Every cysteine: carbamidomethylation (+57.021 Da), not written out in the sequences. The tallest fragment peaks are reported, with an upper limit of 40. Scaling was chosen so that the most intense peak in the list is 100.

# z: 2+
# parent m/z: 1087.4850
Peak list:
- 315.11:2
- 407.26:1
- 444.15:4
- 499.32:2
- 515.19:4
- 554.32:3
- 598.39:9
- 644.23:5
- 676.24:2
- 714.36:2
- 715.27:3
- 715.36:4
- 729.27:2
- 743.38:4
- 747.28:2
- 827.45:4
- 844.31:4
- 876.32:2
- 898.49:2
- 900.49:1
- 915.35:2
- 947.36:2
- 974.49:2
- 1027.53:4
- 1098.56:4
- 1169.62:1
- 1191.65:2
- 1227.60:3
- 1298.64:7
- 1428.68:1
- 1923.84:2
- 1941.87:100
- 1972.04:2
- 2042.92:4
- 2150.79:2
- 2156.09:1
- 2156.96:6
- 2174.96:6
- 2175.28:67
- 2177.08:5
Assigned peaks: 407.26 y3; 444.15 int(PGCE); 515.19 int(PGCEA); 644.23 int(PGCEAE); 676.24 b6; 714.36 y5; 729.27 b7-18; 747.28 b7; 827.45 y6; 876.32 b8; 898.49 y7; 947.36 b9; 1027.53 y8; 1098.56 y9; 1227.60 y10; 1298.64 y11; 1923.84 y17-18; 1941.87 y17; 2042.92 y18
Best candidate: MTPGCEAEAEAEALCFFIK
P(correct): 99%
Could also be: n/a
PTMs: only the fixed ones; Theoretical neutral mass: 2172.9530 Da; Bond coverage: 12 of 18; From protein: Fatty acid synthase (Fasn, P19096); Species: Mus musculus; Stretches of unproven order: P3-E6, C15-F16, F17-K19

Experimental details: The sample derives from Mus musculus. The sample: material: sperm from caudal epididymis; time: 8 weeks old; multiplexed genotypes: Tmem232 knockout and wild type. The proteins were cleaved with trypsin. Acquisition was done on timsTOF Pro. Where isotope peaks gave a fragment's charge, it was converted to its singly charged m/z.